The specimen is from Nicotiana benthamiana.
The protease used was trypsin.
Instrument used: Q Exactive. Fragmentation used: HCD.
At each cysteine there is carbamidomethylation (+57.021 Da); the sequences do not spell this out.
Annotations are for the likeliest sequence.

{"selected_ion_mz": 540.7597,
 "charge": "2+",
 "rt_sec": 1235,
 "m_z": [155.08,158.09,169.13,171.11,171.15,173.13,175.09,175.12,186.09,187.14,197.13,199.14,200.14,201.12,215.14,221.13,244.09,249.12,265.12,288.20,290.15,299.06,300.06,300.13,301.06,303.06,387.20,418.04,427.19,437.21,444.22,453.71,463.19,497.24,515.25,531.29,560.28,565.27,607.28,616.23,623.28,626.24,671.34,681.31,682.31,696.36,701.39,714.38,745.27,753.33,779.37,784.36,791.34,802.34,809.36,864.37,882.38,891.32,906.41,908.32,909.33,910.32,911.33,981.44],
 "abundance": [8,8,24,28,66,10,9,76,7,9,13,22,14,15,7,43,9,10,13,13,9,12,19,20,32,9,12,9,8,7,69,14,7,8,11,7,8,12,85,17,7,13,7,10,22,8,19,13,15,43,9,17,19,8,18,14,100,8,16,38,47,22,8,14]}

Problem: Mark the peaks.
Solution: y1 = 175.12 | y2 = 290.15 | y3 = 437.21 | y4 = 565.27 | y6 = 753.33 | y7 = 882.38 | y8 = 981.44 | b2 = 199.14 | b8 = 906.41 | y1-NH3 = 158.09 | y7-H2O = 864.37 | a2 = 171.15

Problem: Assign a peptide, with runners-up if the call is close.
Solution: VVEGMQFDR, 99%

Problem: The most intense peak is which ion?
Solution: m/z 882.38 is y7: the last 7 residues (EGMQFDR), charge 1+.

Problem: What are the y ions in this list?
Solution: y1, y2, y3, y4, y6, y7 and y8.

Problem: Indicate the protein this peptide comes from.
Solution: RuBisCO large subunit-binding protein subunit beta, chloroplastic isoform X1 (LOC104224391, A0A1U7WI42, Nicotiana sylvestris), residues 223 to 231 (other genes whose proteins hold it: 7).

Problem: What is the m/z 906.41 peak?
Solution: m/z 906.41 is due to b8, that is, the first 8 residues (VVEGMQFD), charge 1+.